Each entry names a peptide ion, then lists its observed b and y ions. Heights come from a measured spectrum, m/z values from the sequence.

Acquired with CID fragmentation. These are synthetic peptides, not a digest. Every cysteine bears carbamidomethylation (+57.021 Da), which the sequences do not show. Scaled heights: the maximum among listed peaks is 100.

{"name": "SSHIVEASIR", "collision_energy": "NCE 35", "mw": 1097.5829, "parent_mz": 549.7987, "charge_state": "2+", "masses": [288.203, 312.130, 375.235, 425.214, 446.272, 462.743, 506.283, 524.283, 575.315, 653.325, 674.383, 724.362, 787.467, 811.394, 924.526], "heights": [1, 24, 6, 25, 13, 100, 5, 11, 20, 7, 69, 4, 34, 1, 2], "assignment": ["y2", "b3", "y3", "b4", "y4", "b9++", "y9++", "b5", "y5", "b6", "y6", "b7", "y7", "b8", "y8"]}

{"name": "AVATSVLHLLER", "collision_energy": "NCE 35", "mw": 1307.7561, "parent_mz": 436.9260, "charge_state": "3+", "masses": [171.113, 242.150, 483.790, 534.314], "heights": [100, 14, 14, 57], "assignment": ["b2", "b3", "y8++", "y9++"]}

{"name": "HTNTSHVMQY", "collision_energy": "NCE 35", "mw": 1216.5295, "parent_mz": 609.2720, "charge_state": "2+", "masses": [182.081, 239.114, 310.140, 339.651, 389.186, 441.180, 454.204, 454.706, 518.735, 540.249, 541.237, 677.308, 678.295, 764.340, 777.364, 865.387, 908.404, 979.430, 1036.463, 1080.478], "heights": [1, 4, 10, 5, 12, 12, 8, 14, 100, 4, 3, 2, 9, 2, 25, 1, 26, 7, 2, 4], "assignment": ["y1", "b2", "y2", "b6++", "b7++", "y3", "b4", "b8++", "b9++", "y4", "b5", "y5", "b6", "y6", "b7", "y7", "b8", "y8", "b9", "y9"]}

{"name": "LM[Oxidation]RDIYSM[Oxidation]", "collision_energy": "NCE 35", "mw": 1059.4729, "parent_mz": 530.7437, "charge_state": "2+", "masses": [166.053, 253.085, 261.127, 400.684, 404.705, 416.149, 417.228, 448.221, 474.202, 644.260, 645.339, 800.361, 808.402, 895.434, 947.396], "heights": [25, 57, 2, 5, 4, 47, 22, 52, 3, 2, 58, 15, 100, 47, 2], "assignment": ["y1", "y2", "b2", "y6++", "b6++", "y3", "b3", "b7++", "y7++", "y5", "b5", "y6", "b6", "b7", "y7"]}

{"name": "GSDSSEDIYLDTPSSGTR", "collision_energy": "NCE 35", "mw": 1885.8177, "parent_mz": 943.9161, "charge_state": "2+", "masses": [333.188, 420.220, 507.252, 563.194, 604.305, 605.309, 662.823, 678.221, 705.353, 791.305, 814.376, 820.380, 915.405, 933.464, 954.369, 1067.453, 1096.527, 1182.480, 1209.611, 1283.527, 1324.638, 1453.681, 1467.612, 1540.713, 1554.644], "heights": [3, 3, 2, 2, 92, 34, 2, 8, 65, 49, 3, 70, 5, 55, 13, 28, 100, 26, 12, 33, 11, 3, 1, 2, 2], "assignment": ["y3", "y4", "y5", "b6", "y6", "y11++", "y12++", "b7", "y7", "b8", "y15++", "y8", "y17++", "y9", "b9", "b10", "y10", "b11", "y11", "b12", "y12", "y13", "b14", "y14", "b15"]}

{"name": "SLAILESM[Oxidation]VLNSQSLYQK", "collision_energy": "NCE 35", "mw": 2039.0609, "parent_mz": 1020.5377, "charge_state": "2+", "masses": [385.245, 438.235, 498.329, 540.788, 551.319, 627.371, 638.351, 663.840, 707.356, 714.403, 766.409, 771.877, 828.419, 853.441, 861.439, 884.961, 920.480, 960.507, 967.484, 977.022, 1073.591, 1080.568, 1179.637, 1187.634, 1274.666, 1326.672, 1402.725, 1413.704, 1489.757, 1542.747, 1602.841, 1655.831, 1765.904, 1893.963], "heights": [4, 54, 6, 1, 20, 8, 44, 1, 3, 4, 29, 4, 13, 64, 11, 11, 9, 53, 100, 5, 42, 60, 26, 36, 23, 14, 25, 34, 18, 22, 39, 8, 29, 9], "assignment": ["b4", "y3", "b5", "y9++", "y4", "b6", "y5", "y11++", "y12++", "b7", "y6", "y13++", "y14++", "y7", "b8", "y15++", "y16++", "b9", "y8", "y17++", "b10", "y9", "y10", "b11", "b12", "y11", "b13", "y12", "b14", "y13", "b15", "y14", "b16", "b17"]}

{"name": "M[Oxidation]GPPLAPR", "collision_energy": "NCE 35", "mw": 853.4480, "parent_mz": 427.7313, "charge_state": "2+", "masses": [175.119, 205.064, 228.650, 272.172, 277.176, 302.117, 325.703, 343.209, 354.214, 399.170, 456.293, 512.254, 553.346, 583.291, 650.398, 707.420], "heights": [3, 7, 2, 16, 3, 5, 100, 22, 3, 10, 5, 13, 17, 12, 23, 6], "assignment": ["y1", "b2", "y4++", "y2", "y5++", "b3", "y6++", "y3", "y7++", "b4", "y4", "b5", "y5", "b6", "y6", "y7"]}

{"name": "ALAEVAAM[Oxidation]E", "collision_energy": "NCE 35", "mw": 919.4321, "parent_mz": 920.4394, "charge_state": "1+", "masses": [295.096, 366.133, 385.208, 437.170, 484.277, 536.238, 555.314, 626.351, 665.281, 736.318, 773.386], "heights": [7, 7, 4, 25, 16, 21, 44, 66, 12, 16, 100], "assignment": ["y2", "y3", "b4", "y4", "b5", "y5", "b6", "b7", "y6", "y7", "b8"]}

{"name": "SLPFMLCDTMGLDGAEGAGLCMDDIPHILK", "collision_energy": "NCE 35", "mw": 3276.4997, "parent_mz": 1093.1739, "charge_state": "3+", "masses": [607.393, 621.305, 689.369, 706.357, 720.477, 770.387, 834.908, 835.504, 898.937, 950.531, 956.451, 964.427, 1012.993, 1041.503, 1065.474, 1081.571, 1107.024, 1157.547, 1196.515, 1215.061, 1241.602, 1295.076, 1351.618, 1354.686, 1366.620, 1411.707, 1417.139, 1481.647, 1482.744, 1490.673, 1538.669, 1539.766], "heights": [41, 6, 6, 12, 18, 12, 6, 18, 24, 12, 29, 6, 12, 59, 18, 18, 12, 24, 12, 35, 18, 100, 71, 6, 6, 18, 41, 12, 18, 12, 18, 76], "assignment": ["y5", "y10++", "b6", "y12++", "y6", "y14++", "y15++", "y7", "y17++", "y8", "y18++", "b8", "y19++", "y20++", "b9", "y9", "y21++", "y22++", "b10", "y23++", "y10", "y24++", "y25++", "y11", "b12", "y12", "y26++", "b13", "y13", "y27++", "b14", "y14"]}

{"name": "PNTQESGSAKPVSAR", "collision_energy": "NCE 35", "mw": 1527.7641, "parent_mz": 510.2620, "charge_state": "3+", "masses": [167.098, 175.119, 212.103, 265.158, 313.151, 333.188, 364.724, 408.240, 432.257, 436.751, 441.209, 480.267, 500.738, 529.309, 544.788, 549.265, 570.252, 598.799, 608.818, 642.315, 657.284, 659.341, 677.833, 714.305, 716.363, 728.441, 801.337, 815.473, 872.495, 959.527, 1000.469], "heights": [2, 2, 8, 13, 4, 8, 1, 2, 9, 6, 4, 27, 15, 100, 16, 6, 6, 3, 18, 5, 8, 55, 12, 37, 32, 3, 3, 1, 12, 2, 4], "assignment": ["y3++", "y1", "b2", "y5++", "b3", "y3", "y7++", "y8++", "y4", "y9++", "b4", "y10++", "b10++", "y5", "y11++", "b11++", "b5", "b12++", "y12++", "b13++", "b6", "y13++", "b14++", "b7", "y14++", "y7", "b8", "y8", "y9", "y10", "b10"]}

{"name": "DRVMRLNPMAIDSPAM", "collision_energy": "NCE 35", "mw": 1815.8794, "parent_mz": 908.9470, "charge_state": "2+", "masses": [405.180, 592.805, 649.347, 658.345, 706.860, 750.377, 834.421, 835.369, 851.433, 885.472], "heights": [1, 2, 21, 3, 100, 4, 3, 3, 23, 1], "assignment": ["y4", "b10++", "b11++", "b5", "b12++", "b13++", "b15++", "y8", "y15++", "b7"]}

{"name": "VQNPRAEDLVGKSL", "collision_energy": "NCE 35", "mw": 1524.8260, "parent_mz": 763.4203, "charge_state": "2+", "masses": [228.134, 342.177, 347.229, 398.209, 404.250, 503.319, 512.265, 561.799, 590.309, 592.835, 595.331, 616.403, 649.857, 654.357, 666.368, 697.873, 713.886, 731.430, 795.411, 910.438, 931.509, 1023.522, 1087.611, 1122.590, 1179.612, 1184.663, 1298.706, 1307.707], "heights": [2, 2, 3, 2, 13, 6, 4, 3, 2, 2, 3, 15, 9, 19, 2, 77, 2, 6, 10, 41, 1, 27, 1, 100, 38, 8, 6, 4], "assignment": ["b2", "b3", "y3", "b7++", "y4", "y5", "b9++", "b10++", "b11++", "y11++", "b5", "y6", "y12++", "b12++", "b6", "b13++", "y13++", "y7", "b7", "b8", "y9", "b9", "y10", "b10", "b11", "y11", "y12", "b12"]}

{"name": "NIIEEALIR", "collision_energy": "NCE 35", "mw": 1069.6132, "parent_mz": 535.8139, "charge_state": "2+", "masses": [175.119, 228.134, 288.203, 341.218, 401.287, 422.250, 470.261, 472.324, 478.792, 599.304, 601.367, 670.341, 730.409, 783.425, 843.493, 896.509], "heights": [5, 28, 10, 16, 11, 5, 6, 6, 3, 3, 11, 5, 40, 6, 100, 6], "assignment": ["y1", "b2", "y2", "b3", "y3", "y7++", "b4", "y4", "y8++", "b5", "y5", "b6", "y6", "b7", "y7", "b8"]}

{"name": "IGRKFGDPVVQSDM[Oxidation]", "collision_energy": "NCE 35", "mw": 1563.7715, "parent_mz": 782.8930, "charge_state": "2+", "masses": [281.080, 327.214, 368.112, 455.309, 485.777, 496.171, 535.311, 595.239, 599.341, 602.377, 619.790, 642.857, 659.399, 694.308, 700.370, 726.351, 774.426, 791.360, 906.387, 963.409, 970.547, 1069.615, 1110.477, 1197.674, 1238.572, 1399.733], "heights": [2, 2, 6, 3, 2, 13, 2, 10, 12, 5, 1, 7, 3, 2, 100, 2, 85, 24, 2, 3, 18, 32, 2, 11, 1, 1], "assignment": ["y2", "b3", "y3", "b4", "b9++", "y4", "b10++", "y5", "b11++", "b5", "y11++", "b12++", "b6", "y6", "b13++", "y13++", "b7", "y7", "y8", "y9", "b9", "b10", "y10", "b11", "y11", "b13"]}